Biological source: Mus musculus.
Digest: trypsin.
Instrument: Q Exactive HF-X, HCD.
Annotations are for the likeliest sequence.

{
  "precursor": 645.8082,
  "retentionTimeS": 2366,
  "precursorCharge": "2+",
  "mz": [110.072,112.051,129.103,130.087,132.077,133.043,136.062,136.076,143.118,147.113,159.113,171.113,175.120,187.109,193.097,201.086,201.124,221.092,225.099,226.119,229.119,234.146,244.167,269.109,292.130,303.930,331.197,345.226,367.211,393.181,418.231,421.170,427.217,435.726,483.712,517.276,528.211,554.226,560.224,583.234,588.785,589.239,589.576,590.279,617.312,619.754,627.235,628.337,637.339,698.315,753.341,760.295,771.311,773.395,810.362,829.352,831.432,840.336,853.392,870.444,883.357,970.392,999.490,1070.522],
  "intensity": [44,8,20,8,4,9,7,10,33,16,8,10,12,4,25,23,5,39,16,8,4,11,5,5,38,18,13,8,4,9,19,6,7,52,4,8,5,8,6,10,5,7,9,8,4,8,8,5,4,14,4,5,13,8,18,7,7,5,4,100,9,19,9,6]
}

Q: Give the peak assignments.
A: 870.444 = y9 | 435.726 = y9++ | 221.092 = b2 | 292.130 = b3 | 193.097 = a2 | 175.120 = y1 | 136.076 = imm(Y) | 393.181 = a4 | 999.490 = y10 | 345.226 = y3 | 517.276 = y5 | 773.395 = y8 | 427.217 = y9-NH3++ | 421.170 = b4 | 1070.522 = y11

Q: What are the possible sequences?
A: GYAEPQGAGDAVR, almost certain, 99%